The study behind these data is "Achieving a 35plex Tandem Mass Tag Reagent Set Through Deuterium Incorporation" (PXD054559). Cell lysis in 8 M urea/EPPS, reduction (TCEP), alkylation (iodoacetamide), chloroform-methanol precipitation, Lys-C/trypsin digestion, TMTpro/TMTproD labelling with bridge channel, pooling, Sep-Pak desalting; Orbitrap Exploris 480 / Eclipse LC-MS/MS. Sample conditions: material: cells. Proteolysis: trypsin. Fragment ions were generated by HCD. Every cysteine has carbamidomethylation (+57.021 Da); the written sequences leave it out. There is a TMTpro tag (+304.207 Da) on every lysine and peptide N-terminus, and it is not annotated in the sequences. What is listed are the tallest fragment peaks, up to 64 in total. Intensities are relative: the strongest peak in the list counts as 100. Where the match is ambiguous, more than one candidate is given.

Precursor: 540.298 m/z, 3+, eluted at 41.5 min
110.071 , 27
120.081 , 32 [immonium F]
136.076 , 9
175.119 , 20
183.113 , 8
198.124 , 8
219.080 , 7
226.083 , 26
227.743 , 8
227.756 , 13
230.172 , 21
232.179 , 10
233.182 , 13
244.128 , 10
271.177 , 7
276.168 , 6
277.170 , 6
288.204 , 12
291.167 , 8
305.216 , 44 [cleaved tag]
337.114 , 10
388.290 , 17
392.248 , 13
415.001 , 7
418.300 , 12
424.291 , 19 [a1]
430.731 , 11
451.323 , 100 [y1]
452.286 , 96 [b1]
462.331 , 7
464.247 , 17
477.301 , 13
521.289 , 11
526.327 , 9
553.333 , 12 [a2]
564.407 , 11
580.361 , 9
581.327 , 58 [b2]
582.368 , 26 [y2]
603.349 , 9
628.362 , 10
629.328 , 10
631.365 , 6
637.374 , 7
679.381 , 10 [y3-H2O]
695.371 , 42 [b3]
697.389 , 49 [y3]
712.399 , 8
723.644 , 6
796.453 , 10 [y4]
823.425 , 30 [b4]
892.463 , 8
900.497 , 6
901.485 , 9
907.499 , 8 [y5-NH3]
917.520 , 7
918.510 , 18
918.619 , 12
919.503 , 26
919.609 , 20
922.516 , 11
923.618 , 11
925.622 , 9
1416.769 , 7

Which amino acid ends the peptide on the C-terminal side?
It is lysine (K).

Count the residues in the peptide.
Peptide length = 8 residues.

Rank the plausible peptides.
- FENQVDMK: almost certain

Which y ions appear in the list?
y1, y2, y3 and y4.